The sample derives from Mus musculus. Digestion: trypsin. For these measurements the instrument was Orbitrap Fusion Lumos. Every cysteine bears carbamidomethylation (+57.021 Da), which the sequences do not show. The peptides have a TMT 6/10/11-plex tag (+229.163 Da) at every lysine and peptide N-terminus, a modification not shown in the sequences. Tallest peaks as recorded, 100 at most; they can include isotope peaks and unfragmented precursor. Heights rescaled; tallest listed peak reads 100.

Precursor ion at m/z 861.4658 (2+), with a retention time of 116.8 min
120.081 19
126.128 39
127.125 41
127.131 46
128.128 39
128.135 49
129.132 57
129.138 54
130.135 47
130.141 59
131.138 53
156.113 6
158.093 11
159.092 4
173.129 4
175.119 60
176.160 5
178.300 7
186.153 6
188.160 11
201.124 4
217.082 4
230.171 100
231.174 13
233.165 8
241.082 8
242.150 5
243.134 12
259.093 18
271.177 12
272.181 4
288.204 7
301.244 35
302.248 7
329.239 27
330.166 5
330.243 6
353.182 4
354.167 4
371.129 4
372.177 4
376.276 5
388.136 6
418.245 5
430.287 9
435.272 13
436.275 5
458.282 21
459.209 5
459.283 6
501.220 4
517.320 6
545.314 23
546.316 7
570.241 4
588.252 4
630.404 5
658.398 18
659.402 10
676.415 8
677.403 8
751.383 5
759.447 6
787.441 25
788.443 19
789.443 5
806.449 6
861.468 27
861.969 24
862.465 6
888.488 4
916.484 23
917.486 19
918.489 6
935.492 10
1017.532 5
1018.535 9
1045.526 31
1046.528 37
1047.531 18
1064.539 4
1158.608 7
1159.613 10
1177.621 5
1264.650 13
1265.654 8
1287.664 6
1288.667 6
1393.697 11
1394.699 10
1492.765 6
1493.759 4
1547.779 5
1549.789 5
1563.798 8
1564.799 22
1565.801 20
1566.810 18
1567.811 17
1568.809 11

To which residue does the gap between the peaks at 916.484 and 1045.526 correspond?
The gap is 129.042, which matches glutamate (E), residue mass 129.043.

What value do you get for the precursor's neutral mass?
Evaluating 2 × (m/z − 1.00728) gives 1720.917 Da.

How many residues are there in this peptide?
It contains 12 residues.

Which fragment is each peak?
tag ion at 230.171, y(1) at 175.119, tag reporter at 130.141, tag reporter at 129.132, tag reporter at 129.138, tag reporter at 131.138, tag reporter at 128.135, tag reporter at 130.135, tag reporter at 127.131, tag reporter at 127.125, tag reporter at 126.128, tag reporter at 128.128, y(8)-H2O at 1046.528, a(1) at 301.244, b(7) at 1045.526, b(1) at 329.239, precursor^2 at 861.468, b(5) at 787.441, precursor^2 iso1 at 861.969, b(6) at 916.484, b(3) at 545.314, b(2) at 458.282, b(5) iso1 at 788.443, imm(F) at 120.081, b(6) iso1 at 917.486, b(4) at 658.398, internal EE at 259.093, y(8)-H2O iso1 at 1047.531, tag ion iso1 at 231.174, y(10) at 1264.650, y(3) at 435.272, internal LE at 243.134, y(2)-NH3 at 271.177, y(1)-NH3 at 158.093, y(11) at 1393.697, y(11) iso1 at 1394.699, y(9)-H2O at 1159.613, b(4) iso1 at 659.402, y(7) at 935.492, a(2) at 430.287, y(10) iso1 at 1265.654, internal EE-H2O at 241.082, y(5) at 677.403, b(3) iso1 at 546.316, b(8) at 1158.608, y(2) at 288.204, a(1) iso1 at 302.248, b(6) iso2 at 918.489, a(3) at 517.320, precursor^2 iso2 at 862.465, b(9) at 1287.664, b(1) iso1 at 330.243, internal EEE at 388.136, b(2) iso1 at 459.283, y(6) at 806.449, a(5) at 759.447, b(9) iso1 at 1288.667, a(4) at 630.404, y(9) at 1177.621, y(3)-NH3 at 418.245, internal ESL at 330.166, y(3) iso1 at 436.275, internal ESLE at 459.209, b(11) at 1547.779, b(5) iso2 at 789.443, a(7) at 1017.532, a(6) at 888.488, internal LEE at 372.177, internal LEEE at 501.220, internal ES at 217.082, internal SL at 201.124, y(2)-NH3 iso1 at 272.181, y(8) at 1064.539, internal SL-CO at 173.129, internal LEE-H2O at 354.167

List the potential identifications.
VESLEEEIQ[+0.9840]FLR [near certain, 99%]

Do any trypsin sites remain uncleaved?
No.

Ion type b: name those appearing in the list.
b1, b2, b3, b4, b5, b6, b7, b8, b9 and b11.

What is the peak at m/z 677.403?
The signal at m/z 677.403 corresponds to y(5), namely the last 5 residues (IQFLR), charge 1+.

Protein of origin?
Glial fibrillary acidic protein (Gfap, P03995), residues 187 to 198.